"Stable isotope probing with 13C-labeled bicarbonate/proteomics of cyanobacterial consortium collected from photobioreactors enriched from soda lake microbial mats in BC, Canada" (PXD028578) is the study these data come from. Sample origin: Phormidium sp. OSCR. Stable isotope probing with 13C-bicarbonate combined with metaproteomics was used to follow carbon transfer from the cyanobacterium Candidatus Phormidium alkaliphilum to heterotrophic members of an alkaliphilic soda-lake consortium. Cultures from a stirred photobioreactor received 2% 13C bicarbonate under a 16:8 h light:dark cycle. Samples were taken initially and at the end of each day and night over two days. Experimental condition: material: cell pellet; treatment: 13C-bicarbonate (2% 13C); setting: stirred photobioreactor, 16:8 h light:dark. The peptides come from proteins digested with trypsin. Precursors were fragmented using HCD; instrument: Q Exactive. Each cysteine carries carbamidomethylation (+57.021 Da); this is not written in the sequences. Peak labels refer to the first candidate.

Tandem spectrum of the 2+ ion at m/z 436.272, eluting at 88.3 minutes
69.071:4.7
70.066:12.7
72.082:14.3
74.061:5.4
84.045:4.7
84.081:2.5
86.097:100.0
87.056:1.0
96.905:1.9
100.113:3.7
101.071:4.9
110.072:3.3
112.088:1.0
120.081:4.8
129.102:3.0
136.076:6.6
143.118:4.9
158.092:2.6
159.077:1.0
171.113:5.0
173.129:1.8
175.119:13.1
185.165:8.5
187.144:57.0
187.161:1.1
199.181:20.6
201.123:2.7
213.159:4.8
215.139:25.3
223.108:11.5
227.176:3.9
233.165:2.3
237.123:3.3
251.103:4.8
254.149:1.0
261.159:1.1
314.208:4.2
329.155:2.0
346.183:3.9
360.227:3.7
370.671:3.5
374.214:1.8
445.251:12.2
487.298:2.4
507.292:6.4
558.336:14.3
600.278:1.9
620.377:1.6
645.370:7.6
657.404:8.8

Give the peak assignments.
84.045 imm Q-NH3
86.097 imm L/I
101.071 imm Q
112.088 imm R-NH3
158.092 y1-NH3
159.077 internal SA
173.129 internal LS-CO
175.119 y1
199.181 a2
201.123 internal LS
227.176 b2
314.208 b3
374.214 y3
487.298 y4
558.336 y5
645.370 y6

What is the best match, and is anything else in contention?
1) LLSALQAR	95%

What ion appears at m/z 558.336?
m/z: 558.336 | Ion: y5 | Description: the last 5 residues (ALQAR), charge 1+

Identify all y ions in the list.
y1, y3, y4, y5 and y6.

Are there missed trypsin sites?
Zero.